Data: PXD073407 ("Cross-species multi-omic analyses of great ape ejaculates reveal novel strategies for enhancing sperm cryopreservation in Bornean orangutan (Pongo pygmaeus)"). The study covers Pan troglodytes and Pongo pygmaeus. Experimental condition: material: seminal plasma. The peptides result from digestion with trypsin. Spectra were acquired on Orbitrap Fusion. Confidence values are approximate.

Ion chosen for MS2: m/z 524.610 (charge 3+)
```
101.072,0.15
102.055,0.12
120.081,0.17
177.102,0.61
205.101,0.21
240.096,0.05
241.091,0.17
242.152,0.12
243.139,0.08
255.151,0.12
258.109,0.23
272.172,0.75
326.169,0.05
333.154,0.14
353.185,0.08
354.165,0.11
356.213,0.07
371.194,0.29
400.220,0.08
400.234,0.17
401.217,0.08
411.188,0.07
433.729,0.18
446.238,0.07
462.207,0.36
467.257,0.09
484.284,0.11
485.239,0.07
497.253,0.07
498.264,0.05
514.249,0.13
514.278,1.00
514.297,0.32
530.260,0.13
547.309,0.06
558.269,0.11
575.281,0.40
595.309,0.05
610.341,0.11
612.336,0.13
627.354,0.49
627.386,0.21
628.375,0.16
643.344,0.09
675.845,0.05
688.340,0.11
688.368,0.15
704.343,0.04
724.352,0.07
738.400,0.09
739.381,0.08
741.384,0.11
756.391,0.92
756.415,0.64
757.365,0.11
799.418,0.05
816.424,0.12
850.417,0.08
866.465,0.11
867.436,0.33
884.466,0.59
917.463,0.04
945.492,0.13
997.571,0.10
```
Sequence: GFQQ[+0.9840]LLQELNQPR - very likely, 90%; GFQ[+0.9840]QLLQELNQPR - long shot, 5%
Modified residues: deamidation on Q4
Elemental formula: C69H110N20O22
Stretches of unproven order: G1-F2, P12-R13
Fragment assignments, assuming the first: 272.172 -> y2 +PR | 400.234 -> y3 +Q | 514.278 -> y4 +N | 627.354 -> y5 +L | 756.391 -> y6 +E | 884.466 -> y7 +Q | 205.101 -> b2 +GF | 333.154 -> b3 +Q | 462.207 -> b4 +Q[+0.9840] | 575.281 -> b5 +L | 688.368 -> b6 +L | 816.424 -> b7 +Q | 497.253 -> y4-NH3 | 610.341 -> y5-NH3 | 738.400 -> y6-H2O | 739.381 -> y6-NH3 | 866.465 -> y7-H2O | 867.436 -> y7-NH3 | 433.729 -> y7-H2O^2 | 547.309 -> y9-NH3^2 | 675.845 -> y11-NH3^2 | 177.102 -> a2 | 242.152 -> internal LQ | 258.109 -> internal QQ[+0.9840] | 371.194 -> internal QQ[+0.9840]L | 485.239 -> internal QELN | 101.072 -> immonium Q | 102.055 -> immonium E | 120.081 -> immonium F